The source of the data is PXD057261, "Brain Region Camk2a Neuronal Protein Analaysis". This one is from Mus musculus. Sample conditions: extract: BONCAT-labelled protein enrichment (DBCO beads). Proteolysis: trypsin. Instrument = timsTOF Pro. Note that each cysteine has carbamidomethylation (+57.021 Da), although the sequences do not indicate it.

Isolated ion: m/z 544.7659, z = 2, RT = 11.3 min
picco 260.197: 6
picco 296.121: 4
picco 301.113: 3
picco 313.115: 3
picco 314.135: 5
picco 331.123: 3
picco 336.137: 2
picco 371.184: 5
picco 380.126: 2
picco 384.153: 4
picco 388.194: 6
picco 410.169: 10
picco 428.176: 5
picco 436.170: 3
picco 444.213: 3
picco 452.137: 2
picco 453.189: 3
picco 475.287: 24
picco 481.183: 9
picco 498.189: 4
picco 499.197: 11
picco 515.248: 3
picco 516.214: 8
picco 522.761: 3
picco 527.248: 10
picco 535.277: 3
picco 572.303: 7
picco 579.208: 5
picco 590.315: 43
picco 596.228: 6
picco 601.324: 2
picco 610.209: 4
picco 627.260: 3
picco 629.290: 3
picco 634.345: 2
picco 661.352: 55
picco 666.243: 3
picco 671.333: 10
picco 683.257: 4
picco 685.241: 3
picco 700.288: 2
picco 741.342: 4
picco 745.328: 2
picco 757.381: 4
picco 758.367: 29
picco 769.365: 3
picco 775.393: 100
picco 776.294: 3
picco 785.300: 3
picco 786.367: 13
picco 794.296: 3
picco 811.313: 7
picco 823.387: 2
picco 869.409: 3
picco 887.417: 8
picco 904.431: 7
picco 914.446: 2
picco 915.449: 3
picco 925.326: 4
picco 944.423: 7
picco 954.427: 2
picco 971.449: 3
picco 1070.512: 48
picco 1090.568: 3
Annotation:
260.20  y2
296.12  b3-H2O
301.11  internal-GEN
313.12  internal-DSQ-H2O
314.14  b3
331.12  internal-DSQ
410.17  b4-H2O
428.18  b4
444.21  y8-NH3^2
475.29  y4
572.30  y5-H2O
590.32  y5
596.23  b6-H2O
661.35  y6
683.26  b7-H2O
757.38  y7-H2O
758.37  y7-NH3
775.39  y7
811.31  b8-H2O
887.42  y8-NH3
904.43  y8
944.42  y9-NH3
Assignment: (fo)-VGENADSQIK, 0.85
Formula: C44H73N13O19
Theoretical neutral mass: 1087.5146 Da
Mass error: +2.5 ppm
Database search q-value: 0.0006
Order not fixed by the main ion series: V1-G2, S7-Q8, I9-K10